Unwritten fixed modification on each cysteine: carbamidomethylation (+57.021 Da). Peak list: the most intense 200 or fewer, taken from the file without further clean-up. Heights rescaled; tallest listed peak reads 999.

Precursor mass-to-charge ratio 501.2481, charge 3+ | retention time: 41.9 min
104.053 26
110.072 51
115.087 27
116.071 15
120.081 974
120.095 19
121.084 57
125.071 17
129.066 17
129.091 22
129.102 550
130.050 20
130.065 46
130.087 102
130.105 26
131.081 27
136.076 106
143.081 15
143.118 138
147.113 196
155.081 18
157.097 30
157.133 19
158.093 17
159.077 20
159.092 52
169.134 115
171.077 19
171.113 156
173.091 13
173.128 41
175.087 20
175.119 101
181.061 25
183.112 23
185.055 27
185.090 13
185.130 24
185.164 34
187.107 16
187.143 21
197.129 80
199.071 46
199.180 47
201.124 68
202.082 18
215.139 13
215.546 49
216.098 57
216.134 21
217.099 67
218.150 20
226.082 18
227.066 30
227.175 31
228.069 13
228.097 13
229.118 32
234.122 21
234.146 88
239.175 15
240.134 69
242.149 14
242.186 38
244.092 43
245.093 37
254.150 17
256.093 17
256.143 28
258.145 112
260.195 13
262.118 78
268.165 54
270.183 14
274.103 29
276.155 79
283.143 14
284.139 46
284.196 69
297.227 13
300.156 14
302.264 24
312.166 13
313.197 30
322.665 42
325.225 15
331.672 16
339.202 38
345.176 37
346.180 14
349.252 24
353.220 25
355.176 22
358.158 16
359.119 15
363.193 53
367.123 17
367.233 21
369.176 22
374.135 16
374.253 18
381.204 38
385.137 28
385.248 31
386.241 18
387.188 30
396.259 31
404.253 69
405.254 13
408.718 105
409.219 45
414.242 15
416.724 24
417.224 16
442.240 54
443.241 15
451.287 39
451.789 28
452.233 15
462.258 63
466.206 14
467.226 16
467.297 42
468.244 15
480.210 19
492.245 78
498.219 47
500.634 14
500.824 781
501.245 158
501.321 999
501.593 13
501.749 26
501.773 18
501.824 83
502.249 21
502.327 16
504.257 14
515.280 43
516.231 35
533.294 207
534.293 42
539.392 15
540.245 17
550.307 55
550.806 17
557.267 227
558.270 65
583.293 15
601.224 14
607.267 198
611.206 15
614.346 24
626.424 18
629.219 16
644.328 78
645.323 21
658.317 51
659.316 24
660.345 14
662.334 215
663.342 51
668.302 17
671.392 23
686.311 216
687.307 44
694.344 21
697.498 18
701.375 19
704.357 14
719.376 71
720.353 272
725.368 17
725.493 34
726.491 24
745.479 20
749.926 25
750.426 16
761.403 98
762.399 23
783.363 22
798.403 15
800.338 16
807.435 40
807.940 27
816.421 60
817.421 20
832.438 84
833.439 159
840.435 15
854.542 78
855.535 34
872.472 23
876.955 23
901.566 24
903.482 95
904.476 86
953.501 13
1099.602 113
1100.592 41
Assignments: 129.10 y1-18; 557.27 b5; 686.31 b6; 533.29 y5; 147.11 y1; 501.25 precursor^3+; 258.15 y5-18^2+; 408.72 y7^2+; 130.09 y1-17; 234.15 y2; 719.38 y6; 558.27 b5 isotope; 462.26 y4; 816.42 y7; 442.24 b4; 363.19 y3; 159.09 imm. W; 658.32 a6; 409.22 y7^2+ isotope; 515.28 y5-18; 534.29 y5 isotope; 345.18 y3-18; 387.19 int(AVES); 313.20 b3; 659.32 a6 isotope; 355.18 int(PWA); 783.36 b7; 216.13 y2-18; 817.42 y7 isotope; 701.38 y6-18; 668.30 b6-18; 540.25 b5-17; 798.40 y7-18; 443.24 b4 isotope; 300.16 int(AVE); 346.18 y3-18 isotope; 173.09 y3-18^2+
Proposed peptide: RGVEDEPWAVESK (high)
Modified residues: none; Molecular formula: C65H100N18O23; Monoisotopic mass: 1500.7209 Da; Taxon: Ectocarpus siliculosus; Neutral mass: 1500.722 Da; Order taken from the database: R1-V3
Likely also present: FNEDGTLKPVAAVEEKEK (4+, m/z 501.76): 262.12 b2; 276.16 y2; 404.25 y3; 662.33 y5; 761.40 y6; 832.44 y7; 903.48 y8; 1099.60 y10

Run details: Sample species: Ectocarpus siliculosus. Experimental condition: strain: Ec32; material: histones from isolated nuclei; extract: acid-extracted histones, SDS-PAGE gel band, protease digest. Cleavage enzyme: trypsin. MS instrument: Q Exactive HF-X | fragmentation: HCD.